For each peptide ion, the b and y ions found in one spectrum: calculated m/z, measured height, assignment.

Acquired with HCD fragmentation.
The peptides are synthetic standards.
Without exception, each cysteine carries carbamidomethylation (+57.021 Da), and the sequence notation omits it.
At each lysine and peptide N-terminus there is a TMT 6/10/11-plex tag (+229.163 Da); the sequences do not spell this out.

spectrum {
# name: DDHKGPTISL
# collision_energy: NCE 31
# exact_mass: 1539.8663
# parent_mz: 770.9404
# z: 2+
Ion m/z	Rel. Int.	Ion
345.197	330	b1
460.224	999	b2
506.285	240	b5++
554.811	60	b6++
587.340	90	y6
597.283	150	b3
598.845	50	y9++
605.335	440	b7++
661.877	919	b8++
705.393	529	b9++
944.598	150	y7
954.541	110	b4
1011.562	60	b5
1081.657	460	y8
1196.684	140	y9
}

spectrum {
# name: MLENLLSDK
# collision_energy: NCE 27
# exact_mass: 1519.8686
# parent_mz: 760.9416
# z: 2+
Ion m/z	Rel. Int.	Ion
361.211	300	b1
376.276	999	y1
474.295	190	b2
491.303	100	y2
578.335	250	y3
603.337	220	b3
691.419	180	y4
717.380	110	b4
804.503	90	y5
830.464	180	b5
918.546	120	y6
943.548	120	b6
1030.580	40	b7
1047.588	70	y7
1145.607	250	b8
1160.672	100	y8
}

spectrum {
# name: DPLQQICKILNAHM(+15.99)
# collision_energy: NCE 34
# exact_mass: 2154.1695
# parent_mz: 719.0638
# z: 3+
Ion m/z	Rel. Int.	Ion
166.053	157	y1
303.112	414	y2
345.197	642	b1
374.149	114	y3
442.250	100	b2
488.192	114	y4
536.313	14	y7++
555.334	342	b3
601.276	71	y5
683.393	328	b4
721.416	614	b8++
777.958	599	b9++
811.451	314	b5
834.500	471	b10++
891.521	999	b11++
905.997	71	y13++
924.535	86	b6
927.040	742	b12++
1084.566	43	b7
1231.649	29	y8
}

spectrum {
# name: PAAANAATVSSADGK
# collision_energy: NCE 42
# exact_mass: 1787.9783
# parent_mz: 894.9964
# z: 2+
Ion m/z	Rel. Int.	Ion
327.223	50	b1
376.276	130	y1
398.260	699	b2
433.297	999	y2
469.297	599	b3
540.334	290	b4
548.324	120	y3
619.361	70	y4
654.377	350	b5
706.393	70	y5
725.414	200	b6
793.425	130	y6
796.451	160	b7
892.494	40	y7
897.499	90	b8
993.541	40	y8
996.568	20	b9
1064.578	30	y9
1083.600	20	b10
1135.616	20	y10
1249.659	10	y11
1320.696	10	y12
1356.696	10	b13
}

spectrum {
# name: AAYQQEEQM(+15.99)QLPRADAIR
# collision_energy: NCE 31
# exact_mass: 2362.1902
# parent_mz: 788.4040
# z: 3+
Ion m/z	Rel. Int.	Ion
175.119	591	y1
288.203	20	y2
301.207	224	b1
359.240	999	y3
372.244	184	b2
399.733	82	y7++
456.275	41	y8++
474.267	41	y4
520.304	61	y9++
535.308	184	b3
545.304	61	y5
657.851	122	y11++
663.366	224	b4
722.372	122	y12++
786.894	20	y13++
791.425	143	b5
798.458	41	y7
850.923	41	y14++
909.954	20	b13++
914.952	41	y15++
920.468	245	b6
996.484	82	y16++
1002.986	612	b15++
1032.002	143	y17++
1038.505	163	b16++
1049.510	306	b7
1095.047	245	b17++
1177.569	82	b8
1324.604	20	b9
1565.747	20	b11
}

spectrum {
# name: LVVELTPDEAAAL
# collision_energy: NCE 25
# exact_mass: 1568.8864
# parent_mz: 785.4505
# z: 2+
Ion m/z	Rel. Int.	Ion
132.102	20	y1
203.139	60	y2
274.176	30	y3
343.254	20	b1
345.213	10	y4
442.323	10	b2
541.391	40	b3
670.434	70	b4
686.336	80	y7
783.518	240	b5
787.383	10	y8
884.565	999	b6
1096.645	30	b8
1225.688	40	b9
1296.725	50	b10
1367.762	30	b11
}

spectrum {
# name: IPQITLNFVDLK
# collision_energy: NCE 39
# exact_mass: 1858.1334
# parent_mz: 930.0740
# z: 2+
Ion m/z	Rel. Int.	Ion
343.254	999	b1
376.276	360	y1
440.307	20	b2
489.360	729	y2
568.366	140	b3
604.387	260	y3
681.450	80	b4
703.455	170	y4
758.950	40	y11++
782.497	80	b5
850.524	140	y5
895.581	40	b6
964.567	190	y6
1009.624	60	b7
1077.651	100	y7
1156.693	30	b8
1178.698	170	y8
1255.761	20	b9
1291.782	60	y9
1370.788	60	b10
1419.841	20	y10
1516.894	240	y11
}

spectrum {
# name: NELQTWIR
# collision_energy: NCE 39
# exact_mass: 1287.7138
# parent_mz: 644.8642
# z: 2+
Ion m/z	Rel. Int.	Ion
175.119	999	y1
288.169	10	y4++
288.203	80	y2
344.213	210	b1
473.256	460	b2
474.282	100	y3
575.330	100	y4
586.340	360	b3
703.389	90	y5
714.398	430	b4
815.446	539	b5
816.473	340	y6
945.515	100	y7
1001.525	130	b6
1114.609	110	b7
}

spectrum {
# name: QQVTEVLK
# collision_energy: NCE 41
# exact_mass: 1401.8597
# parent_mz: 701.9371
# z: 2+
Ion m/z	Rel. Int.	Ion
358.229	999	b1
376.276	639	y1
459.297	30	y6++
486.287	989	b2
489.360	490	y2
585.356	410	b3
588.428	270	y3
686.403	290	b4
717.471	160	y4
815.446	669	b5
818.518	260	y5
914.514	230	b6
917.587	90	y6
1027.599	80	b7
1045.646	100	y7
}

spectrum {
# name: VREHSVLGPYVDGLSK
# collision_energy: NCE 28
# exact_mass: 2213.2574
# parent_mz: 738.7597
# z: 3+
Ion m/z	Rel. Int.	Ion
329.239	176	b1
376.224	59	b4++
376.276	646	y1
419.740	353	b5++
463.308	705	y2
469.274	529	b6++
525.817	411	b7++
554.316	705	y8++
576.392	176	y3
602.854	235	b9++
614.382	59	b3
633.413	999	y4
684.385	646	b10++
732.419	176	y12++
733.919	176	b11++
748.440	999	y5
751.441	59	b4
791.433	470	b12++
819.944	235	b13++
838.473	59	b5
847.509	470	y6
876.486	118	b14++
920.002	59	b15++
937.542	176	b6
1010.572	176	y7
1050.626	235	b7
1107.625	529	y8
1164.646	235	y9
}

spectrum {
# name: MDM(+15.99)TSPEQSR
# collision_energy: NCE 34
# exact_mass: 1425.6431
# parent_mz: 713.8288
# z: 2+
Ion m/z	Rel. Int.	Ion
175.119	856	y1
262.151	110	y2
361.211	121	b1
390.210	889	y3
476.238	582	b2
616.305	856	y5
703.337	999	y6
724.321	154	b4
804.385	516	y7
811.353	680	b5
951.420	121	y8
1037.448	351	b7
}

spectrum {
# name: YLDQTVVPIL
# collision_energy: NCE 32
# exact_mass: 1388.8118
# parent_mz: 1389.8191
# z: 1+
Ion m/z	Rel. Int.	Ion
342.239	30	y3
393.234	150	b1
441.307	20	y4
506.318	110	b2
621.345	529	b3
749.403	250	b4
850.451	699	b5
949.519	999	b6
1048.588	829	b7
1145.640	20	b8
1258.724	30	b9
}

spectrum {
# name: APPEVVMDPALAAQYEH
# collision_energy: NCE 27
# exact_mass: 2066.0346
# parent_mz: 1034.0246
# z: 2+
Ion m/z	Rel. Int.	Ion
156.077	589	y1
285.119	220	y2
301.207	639	b1
398.260	70	b2
448.183	340	y3
576.241	150	y4
624.355	100	b4
647.278	230	y5
718.315	210	y6
723.424	140	b5
822.492	160	b6
831.400	80	y7
835.398	10	y15++
883.925	919	y16++
902.437	20	y8
953.533	140	b7
999.489	759	y9
1068.560	999	b8
1114.516	60	y10
1236.650	110	b10
1245.557	60	y11
1344.625	40	y12
1349.734	160	b11
1420.771	140	b12
1443.694	20	y13
1491.808	110	b13
1619.866	90	b14
1669.789	20	y15
1766.842	100	y16
1782.930	40	b15
1911.972	70	b16
}

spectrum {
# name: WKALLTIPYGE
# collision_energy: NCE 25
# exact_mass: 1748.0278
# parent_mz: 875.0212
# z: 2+
Ion m/z	Rel. Int.	Ion
368.145	20	y3
465.198	899	y4
535.860	50	b5++
578.282	40	y5
586.384	270	b6++
642.926	999	b7++
691.452	40	b8++
772.984	130	b9++
801.495	90	b10++
957.629	20	b4
1070.713	60	b5
1171.760	80	b6
1284.844	290	b7
}